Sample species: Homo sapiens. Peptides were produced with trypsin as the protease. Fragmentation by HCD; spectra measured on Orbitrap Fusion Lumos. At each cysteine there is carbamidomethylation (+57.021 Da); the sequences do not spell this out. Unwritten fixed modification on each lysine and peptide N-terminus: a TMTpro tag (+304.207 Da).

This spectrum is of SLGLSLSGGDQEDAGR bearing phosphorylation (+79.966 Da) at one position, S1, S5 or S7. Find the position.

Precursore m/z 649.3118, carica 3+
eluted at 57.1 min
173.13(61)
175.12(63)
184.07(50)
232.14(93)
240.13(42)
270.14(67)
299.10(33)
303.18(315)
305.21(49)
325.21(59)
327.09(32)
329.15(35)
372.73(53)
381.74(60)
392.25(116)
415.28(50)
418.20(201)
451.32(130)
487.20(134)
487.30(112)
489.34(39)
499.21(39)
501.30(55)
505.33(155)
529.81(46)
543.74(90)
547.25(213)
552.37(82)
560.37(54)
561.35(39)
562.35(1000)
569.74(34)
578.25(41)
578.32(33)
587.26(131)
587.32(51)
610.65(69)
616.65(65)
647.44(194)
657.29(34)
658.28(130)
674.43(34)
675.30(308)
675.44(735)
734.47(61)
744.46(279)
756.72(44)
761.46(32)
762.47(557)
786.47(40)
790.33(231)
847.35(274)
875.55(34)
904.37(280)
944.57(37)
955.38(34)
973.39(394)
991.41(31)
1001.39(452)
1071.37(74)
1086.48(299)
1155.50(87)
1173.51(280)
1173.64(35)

Judged by b5 at 762.47, b6 at 875.55 and y10 at 1071.37, the fit is to S7 and not to S5. The ions b3 at 562.35, b4 at 675.44 and b5 at 762.47 fit S7 and not S1. The modification is placed on S7, which gives SLGLSLS(ph)GGDQEDAGR.

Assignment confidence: very strong
Explained peaks: 562.35 -> b3, 675.44 -> b4, 762.47 -> b5, 973.39 -> y10-H3PO4, 303.18 -> y3, 675.30 -> y6, 1086.48 -> y11-H3PO4, 904.37 -> y9, 1173.51 -> y12-H3PO4, 744.46 -> b5-H2O, 847.35 -> y8, 790.33 -> y7, 547.25 -> y5, 418.20 -> y4, 647.44 -> a4, 505.33 -> b2, 487.20 -> y10-H3PO4^2+, 587.26 -> y12-H3PO4^2+, 658.28 -> y6-NH3, 392.25 -> b1, 232.14 -> y2, 543.74 -> y11-H3PO4^2+, 1071.37 -> y10, 616.65 -> p-H3PO4^3+, 175.12 -> y1, 734.47 -> a5, 305.21 -> tag ion, 944.57 -> b7-H3PO4, 1173.64 -> b10-H3PO4, 329.15 -> y6-H2O^2+, 875.55 -> b6, 657.29 -> y6-H2O